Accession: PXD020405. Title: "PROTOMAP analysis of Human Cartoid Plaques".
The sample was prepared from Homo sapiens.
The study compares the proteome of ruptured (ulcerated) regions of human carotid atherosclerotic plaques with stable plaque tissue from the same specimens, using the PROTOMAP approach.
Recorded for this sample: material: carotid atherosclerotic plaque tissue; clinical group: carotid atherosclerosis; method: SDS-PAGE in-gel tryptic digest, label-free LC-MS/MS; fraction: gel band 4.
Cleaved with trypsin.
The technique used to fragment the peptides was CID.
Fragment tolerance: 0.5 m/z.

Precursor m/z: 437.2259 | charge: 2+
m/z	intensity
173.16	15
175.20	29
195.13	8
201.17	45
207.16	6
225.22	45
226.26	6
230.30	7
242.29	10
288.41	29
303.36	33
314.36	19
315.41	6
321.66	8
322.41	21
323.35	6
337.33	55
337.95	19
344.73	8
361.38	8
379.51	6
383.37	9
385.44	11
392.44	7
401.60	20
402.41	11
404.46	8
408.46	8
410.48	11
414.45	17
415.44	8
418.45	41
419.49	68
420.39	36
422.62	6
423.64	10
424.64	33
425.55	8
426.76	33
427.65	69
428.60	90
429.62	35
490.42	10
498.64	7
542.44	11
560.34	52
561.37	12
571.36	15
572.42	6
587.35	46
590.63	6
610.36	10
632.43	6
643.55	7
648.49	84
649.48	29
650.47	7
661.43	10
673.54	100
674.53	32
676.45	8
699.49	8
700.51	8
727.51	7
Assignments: 175.20 (y1 +R) | 303.36 (y3 +GA) | 560.34 (y5 +QE) | 673.54 (y6 +L) | 337.33 (y6++) | 201.17 (b2 +AE) | 314.36 (b3 +L) | 571.36 (b5 +QE) | 699.49 (b7 +GA) | 542.44 (y5-H2O) | 610.36 (b6-H2O) | 173.16 (a2) | 428.60 (p-H2O++) | 561.37 (y5 iso1) | 572.42 (b5 iso1) | 674.53 (y6 iso1)
Possible peptides:
1) AELQEGAR	fair
Neutral mass: 872.437 Da